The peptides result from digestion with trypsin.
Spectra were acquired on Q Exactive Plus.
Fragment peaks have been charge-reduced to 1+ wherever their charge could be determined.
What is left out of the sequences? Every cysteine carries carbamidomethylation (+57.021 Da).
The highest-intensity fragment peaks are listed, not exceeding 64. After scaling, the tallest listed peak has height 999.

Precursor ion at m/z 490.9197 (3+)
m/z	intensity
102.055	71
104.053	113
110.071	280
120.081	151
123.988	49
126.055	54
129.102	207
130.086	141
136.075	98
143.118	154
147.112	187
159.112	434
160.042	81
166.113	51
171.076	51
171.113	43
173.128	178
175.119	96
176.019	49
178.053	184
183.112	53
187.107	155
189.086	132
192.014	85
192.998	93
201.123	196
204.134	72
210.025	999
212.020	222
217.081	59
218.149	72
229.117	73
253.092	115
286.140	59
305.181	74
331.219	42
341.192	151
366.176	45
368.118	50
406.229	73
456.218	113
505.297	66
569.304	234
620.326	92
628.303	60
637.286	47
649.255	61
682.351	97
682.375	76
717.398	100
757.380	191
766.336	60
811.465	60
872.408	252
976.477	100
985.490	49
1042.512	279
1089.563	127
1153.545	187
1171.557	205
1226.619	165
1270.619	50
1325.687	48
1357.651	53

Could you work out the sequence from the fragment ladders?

The uncharged mass of the precursor at m/z 490.9197 (3+) is 1469.737 Da.

y fragments, read from the C-terminus, starting with one water and one proton (19.018):
y1 147.112: +128.094 = K
y2 218.149: +71.037 = A
y3 305.181: +87.032 = S
y4 406.229: +101.048 = T
y5 505.297: +99.068 = V
y6 620.326: +115.029 = D
y7 757.380: +137.054 = H
y8 872.408: +115.028 = D
y9 985.490: +113.082 = L/I
y10 1042.512: +57.022 = G
y11 1171.557: +129.045 = E
y12 1270.619: +99.062 = V
y13 1357.651: +87.032 = S
The whole peptide (MH+) lies 113.09 above the last y ion, matching L/I

Calculated mass 1469.736 Da; matched peptide ISVEGIDHDVTSAK. Note that the steps do not separate L from I.

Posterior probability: 99%
Explained peaks: 102.055 = imm E, 110.071 = imm H, 129.102 = y1-H2O, 130.086 = y1-NH3, 147.112 = y1, 173.128 = a2, 183.112 = b2-H2O, 201.123 = b2, 218.149 = y2, 286.140 = internal-VEG, 305.181 = y3, 366.176 = internal-IDH, 368.118 = internal-DHD, 406.229 = y4, 505.297 = y5, 620.326 = y6, 757.380 = y7, 872.408 = y8, 985.490 = y9, 1042.512 = y10, 1153.545 = y11-H2O, 1171.557 = y11, 1270.619 = y12, 1357.651 = y13